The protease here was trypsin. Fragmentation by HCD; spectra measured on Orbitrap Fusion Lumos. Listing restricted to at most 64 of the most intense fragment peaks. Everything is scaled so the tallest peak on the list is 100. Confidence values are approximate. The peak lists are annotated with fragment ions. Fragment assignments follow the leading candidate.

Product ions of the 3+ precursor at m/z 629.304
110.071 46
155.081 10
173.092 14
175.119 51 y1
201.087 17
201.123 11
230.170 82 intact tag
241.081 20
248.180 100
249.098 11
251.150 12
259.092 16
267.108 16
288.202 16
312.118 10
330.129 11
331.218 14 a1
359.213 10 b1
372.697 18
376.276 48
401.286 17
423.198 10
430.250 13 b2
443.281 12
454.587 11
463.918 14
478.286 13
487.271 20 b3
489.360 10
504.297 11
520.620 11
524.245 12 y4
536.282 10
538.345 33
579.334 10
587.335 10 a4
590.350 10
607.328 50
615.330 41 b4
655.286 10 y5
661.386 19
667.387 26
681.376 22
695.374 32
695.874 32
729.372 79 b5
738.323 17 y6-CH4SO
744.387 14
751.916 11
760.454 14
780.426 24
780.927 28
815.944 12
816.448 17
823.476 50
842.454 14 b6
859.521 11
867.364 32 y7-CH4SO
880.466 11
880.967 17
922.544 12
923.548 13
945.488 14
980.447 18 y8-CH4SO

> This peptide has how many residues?
Length: 14 residues.

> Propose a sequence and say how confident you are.
[TMT6plex]-EAGQNLLEM[Oxidation]MAYDR
ID confidence: probable
Close rivals: none found

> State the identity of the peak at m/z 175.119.
m/z 175.119: y1, the last residue (R), charge 1+.